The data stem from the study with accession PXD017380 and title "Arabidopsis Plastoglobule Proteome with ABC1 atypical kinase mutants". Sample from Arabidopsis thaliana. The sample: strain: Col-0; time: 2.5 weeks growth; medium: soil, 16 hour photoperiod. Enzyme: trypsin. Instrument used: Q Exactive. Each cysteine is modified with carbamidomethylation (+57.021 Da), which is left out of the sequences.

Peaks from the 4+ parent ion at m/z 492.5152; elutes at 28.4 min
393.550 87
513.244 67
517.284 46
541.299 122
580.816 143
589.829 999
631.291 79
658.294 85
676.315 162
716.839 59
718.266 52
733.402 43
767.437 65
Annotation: {"589.83": "y(10)^2", "676.32": "b(6)", "580.82": "y(10)-H2O^2", "541.30": "y(9)^2", "393.55": "y(10)^3", "658.29": "b(6)-H2O", "513.24": "b(5)", "767.44": "y(6)"}
Hits:
1. IMGPNYIPGEKKDLYTK (90%)
Theoretical neutral mass: 1966.0234 Da
From protein: Elongation factor 2 (LOS1, Q9ASR1)
Protein positions: 411-427
Species: Arabidopsis thaliana
Measured neutral mass: 1966.032 Da
Order not fixed by the main ion series: I1-N5, G9-K11, K12-K17